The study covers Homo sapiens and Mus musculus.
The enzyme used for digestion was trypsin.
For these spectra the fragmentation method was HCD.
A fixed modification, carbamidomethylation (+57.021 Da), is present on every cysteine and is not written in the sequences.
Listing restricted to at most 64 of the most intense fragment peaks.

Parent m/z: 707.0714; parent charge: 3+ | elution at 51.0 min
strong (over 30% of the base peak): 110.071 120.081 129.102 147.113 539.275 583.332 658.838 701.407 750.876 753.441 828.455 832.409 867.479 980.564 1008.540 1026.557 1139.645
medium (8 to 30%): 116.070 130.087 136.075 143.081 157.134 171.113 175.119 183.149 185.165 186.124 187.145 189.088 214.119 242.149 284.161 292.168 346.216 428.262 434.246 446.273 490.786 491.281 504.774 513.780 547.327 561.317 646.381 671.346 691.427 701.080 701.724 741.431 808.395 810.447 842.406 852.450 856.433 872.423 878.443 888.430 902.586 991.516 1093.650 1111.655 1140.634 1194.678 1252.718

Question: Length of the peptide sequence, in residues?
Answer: 19 residues long.

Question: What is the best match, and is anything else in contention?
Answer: LREQTLSPTIINGLHSIAR (very high)

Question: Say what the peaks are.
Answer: 867.479: y8, 828.455: b7, 980.564: y9, 1026.557: b9, 753.441: y7, 110.071: imm. H, 1139.645: b10, 583.332: y5, 701.407: prec-NH3^3+, 1008.540: b9-H2O, 434.246: y8^2+, 175.119: y1, 741.431: b6, 490.786: y9^2+, 292.168: y5^2+, 446.273: y4, 504.774: b9-H2O^2+, 646.381: y12^2+, 1111.655: a10, 547.327: y10^2+, 513.780: b9^2+, 810.447: b7-H2O, 171.113: int(GL), 1093.650: y10, 428.262: y4-H2O, 1252.718: b11, 561.317: b10-H2O^2+, 1194.678: y11

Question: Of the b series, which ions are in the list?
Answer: b6, b7, b9, b10 and b11.

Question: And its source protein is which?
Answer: Protein transport protein Sec31A (Sec31a, Q3UPL0, Mus musculus), residues 1167 to 1185.

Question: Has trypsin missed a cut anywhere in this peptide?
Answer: 1 skipped, after R2.